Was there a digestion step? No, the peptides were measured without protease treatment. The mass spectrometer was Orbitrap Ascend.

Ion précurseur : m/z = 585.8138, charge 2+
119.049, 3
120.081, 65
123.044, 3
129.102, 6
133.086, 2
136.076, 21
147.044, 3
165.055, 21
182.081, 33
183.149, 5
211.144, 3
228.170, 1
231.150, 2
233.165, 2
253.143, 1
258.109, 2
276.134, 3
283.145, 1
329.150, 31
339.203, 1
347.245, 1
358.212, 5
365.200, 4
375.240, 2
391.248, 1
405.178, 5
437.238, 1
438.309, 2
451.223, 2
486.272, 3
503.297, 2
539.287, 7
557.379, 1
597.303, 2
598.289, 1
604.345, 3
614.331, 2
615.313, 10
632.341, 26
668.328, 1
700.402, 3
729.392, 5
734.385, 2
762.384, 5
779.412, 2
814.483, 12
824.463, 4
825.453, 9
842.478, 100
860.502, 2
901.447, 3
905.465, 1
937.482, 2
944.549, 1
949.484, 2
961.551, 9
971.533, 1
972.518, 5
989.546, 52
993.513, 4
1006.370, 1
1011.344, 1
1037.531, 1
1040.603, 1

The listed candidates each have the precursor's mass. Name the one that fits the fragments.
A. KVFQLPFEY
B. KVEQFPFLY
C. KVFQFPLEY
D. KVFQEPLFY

D; KVFQEPLFY.

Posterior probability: 99%
Interpreted peaks: F immonium = 120.081, Y immonium = 136.076, y1 = 182.081, b2-NH3 = 211.144, b2 = 228.170, internal-QE = 258.109, internal-FQ = 276.134, y2 = 329.150, a3 = 347.245, b3-NH3 = 358.212, b6++ = 365.200, b3 = 375.240, internal-FQE = 405.178, b4-NH3 = 486.272, b4 = 503.297, y4 = 539.287, a5 = 604.345, b5-H2O = 614.331, b5-NH3 = 615.313, b5 = 632.341, y5 = 668.328, b6 = 729.392, a7 = 814.483, b7-H2O = 824.463, b7-NH3 = 825.453, b7 = 842.478, a8 = 961.551, b8-H2O = 971.533, b8-NH3 = 972.518, b8 = 989.546